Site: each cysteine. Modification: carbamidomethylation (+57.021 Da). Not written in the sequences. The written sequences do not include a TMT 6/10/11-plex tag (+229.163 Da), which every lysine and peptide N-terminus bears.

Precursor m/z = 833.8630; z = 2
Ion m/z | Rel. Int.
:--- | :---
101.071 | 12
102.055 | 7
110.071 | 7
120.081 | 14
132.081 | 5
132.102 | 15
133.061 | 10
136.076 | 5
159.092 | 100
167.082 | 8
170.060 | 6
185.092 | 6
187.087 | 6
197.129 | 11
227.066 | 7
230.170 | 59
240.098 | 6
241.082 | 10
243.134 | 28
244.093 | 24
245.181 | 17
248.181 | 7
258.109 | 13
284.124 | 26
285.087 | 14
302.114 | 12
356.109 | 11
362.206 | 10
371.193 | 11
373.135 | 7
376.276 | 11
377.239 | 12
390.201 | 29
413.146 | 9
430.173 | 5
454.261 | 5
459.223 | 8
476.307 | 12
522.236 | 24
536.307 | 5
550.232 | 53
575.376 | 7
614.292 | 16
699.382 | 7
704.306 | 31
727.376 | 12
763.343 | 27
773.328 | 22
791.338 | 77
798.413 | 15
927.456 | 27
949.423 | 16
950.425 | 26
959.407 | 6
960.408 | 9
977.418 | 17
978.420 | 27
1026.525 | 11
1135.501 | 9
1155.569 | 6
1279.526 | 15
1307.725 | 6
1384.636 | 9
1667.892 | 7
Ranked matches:
1. CCPGSWWDQEL	99%
Mods: only the fixed ones; Chemical formula: C70[13C]4H104N17[15N]O22S2; Precursor error: -0.2 ppm; Matched intensity: 58%; Bond coverage: 6 of 10; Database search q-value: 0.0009; Protein: Potassium-transporting ATPase alpha chain 1 (ATP4A, P20648); Protein positions: 1023-1033; Cleavage: one end was not made by the enzyme; Order not fixed by the main ion series: P3-G4, W7-E10
Marked peaks: {"159.092": "immonium W", "791.338": "b5", "230.170": "tag ion", "550.232": "b2", "704.306": "b4", "390.201": "b1", "243.134": "y2-H2O", "763.343": "a5", "244.093": "DQ internal", "522.236": "a2", "773.328": "b5-H2O", "977.418": "b6", "949.423": "a6", "132.102": "y1", "258.109": "QE internal", "101.071": "immonium Q", "302.114": "WD internal", "371.193": "y3-H2O", "362.206": "a1", "373.135": "DQE internal", "102.055": "immonium E", "240.098": "QE-H2O internal", "959.407": "b6-H2O", "430.173": "WDQ internal"}

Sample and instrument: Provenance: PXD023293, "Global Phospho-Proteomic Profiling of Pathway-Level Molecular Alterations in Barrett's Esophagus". The sample material stems from Homo sapiens. The proteins had been digested by trypsin. The peptides were measured on Q Exactive HF-X. Processing: isotope clusters collapsed and converted to charge 1; other peaks left as measured.